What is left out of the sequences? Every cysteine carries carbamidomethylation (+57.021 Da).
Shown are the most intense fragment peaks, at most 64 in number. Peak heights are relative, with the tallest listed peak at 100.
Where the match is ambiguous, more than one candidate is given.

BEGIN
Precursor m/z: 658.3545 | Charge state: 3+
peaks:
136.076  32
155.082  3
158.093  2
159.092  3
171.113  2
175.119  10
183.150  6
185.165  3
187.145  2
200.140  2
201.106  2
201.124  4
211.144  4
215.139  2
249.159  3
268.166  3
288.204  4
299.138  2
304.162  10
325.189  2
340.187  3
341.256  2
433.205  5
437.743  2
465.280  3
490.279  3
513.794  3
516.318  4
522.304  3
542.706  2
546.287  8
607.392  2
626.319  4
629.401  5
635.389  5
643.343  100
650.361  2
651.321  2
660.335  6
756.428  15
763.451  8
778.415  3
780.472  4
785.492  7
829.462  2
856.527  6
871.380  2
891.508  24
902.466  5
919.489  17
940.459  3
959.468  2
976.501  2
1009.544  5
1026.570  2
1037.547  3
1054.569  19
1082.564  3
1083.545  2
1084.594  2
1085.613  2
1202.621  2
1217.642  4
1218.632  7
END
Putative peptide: LTLHGLQQYYIPLEER
ID confidence: very high
Chemical formula: C91H141N23O26 | Calculated monoisotopic mass: 1972.0418 Da | Explained intensity: 74%
Peak identities: 175.119 y1 +R, 304.162 y2 +E, 433.205 y3 +E, 546.287 y4 +L, 643.343 y5 +P, 756.428 y6 +I, 919.489 y7 +Y, 1082.564 y8 +Y, 215.139 b2 +LT, 465.280 b4 +LH, 522.304 b5 +G, 635.389 b6 +L, 763.451 b7 +Q, 891.508 b8 +Q, 1054.569 b9 +Y, 1217.642 b10 +Y, 158.093 y1-NH3, 626.319 y5-NH3, 902.466 y7-NH3, 437.743 b8-NH3^2, 1037.547 b9-NH3, 187.145 a2, 607.392 a6, 1026.570 a9, 171.113 internal-GL, 183.150 internal-IP-CO, 211.144 internal-IP, 340.187 internal-PLE, 136.076 Y immonium

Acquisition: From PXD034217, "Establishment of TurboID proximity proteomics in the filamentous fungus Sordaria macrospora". The sample is from Sordaria macrospora. Experimental condition: material: mycelium; medium: Sordaria Westergaard's medium with 50 nM biotin and 40 mg/L arginine; time: 4 days growth; treatment: biotin boost 10 µM, 30 min; extract: biotin affinity purification (Strep-Tactin). Digestion enzyme: trypsin. Measurements were performed with Q Exactive HF as the instrument. The peak lists were processed by MaxQuant, which moves fragments of known charge to their 1+ m/z.